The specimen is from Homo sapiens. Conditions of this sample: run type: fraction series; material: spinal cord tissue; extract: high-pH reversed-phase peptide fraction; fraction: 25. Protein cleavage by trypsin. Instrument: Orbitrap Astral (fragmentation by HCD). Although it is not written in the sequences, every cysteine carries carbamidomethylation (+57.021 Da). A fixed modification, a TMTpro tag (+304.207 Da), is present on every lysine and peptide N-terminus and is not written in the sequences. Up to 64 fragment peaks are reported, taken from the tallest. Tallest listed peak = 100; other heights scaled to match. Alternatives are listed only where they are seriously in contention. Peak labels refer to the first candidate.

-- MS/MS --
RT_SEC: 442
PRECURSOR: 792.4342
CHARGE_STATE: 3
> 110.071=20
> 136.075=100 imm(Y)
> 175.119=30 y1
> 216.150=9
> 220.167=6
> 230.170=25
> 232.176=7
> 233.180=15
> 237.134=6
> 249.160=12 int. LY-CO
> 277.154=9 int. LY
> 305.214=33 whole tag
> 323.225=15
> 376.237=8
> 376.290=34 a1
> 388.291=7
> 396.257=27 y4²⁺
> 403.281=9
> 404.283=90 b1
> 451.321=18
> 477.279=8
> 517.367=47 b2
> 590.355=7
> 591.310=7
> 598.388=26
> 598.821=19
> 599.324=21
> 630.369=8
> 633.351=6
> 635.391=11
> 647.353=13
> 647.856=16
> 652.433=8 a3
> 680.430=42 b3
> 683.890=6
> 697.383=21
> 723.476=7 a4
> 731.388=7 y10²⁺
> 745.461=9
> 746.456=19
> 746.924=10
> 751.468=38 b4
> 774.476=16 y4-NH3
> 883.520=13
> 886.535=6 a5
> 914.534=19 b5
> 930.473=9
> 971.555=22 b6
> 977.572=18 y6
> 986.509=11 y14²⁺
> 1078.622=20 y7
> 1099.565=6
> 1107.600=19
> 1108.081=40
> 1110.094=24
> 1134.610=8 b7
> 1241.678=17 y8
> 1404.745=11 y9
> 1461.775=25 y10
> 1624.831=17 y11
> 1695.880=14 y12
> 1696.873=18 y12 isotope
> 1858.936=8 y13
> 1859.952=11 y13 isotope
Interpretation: VLYAYGYYTGEPSKR
How sure: very strong, 99%
Calculated mass: 2374.2818 Da
Explained intensity: 61%
Protein: Glutathione S-transferase 3, mitochondrial (MGST3, O14880)
Protein positions: 98-112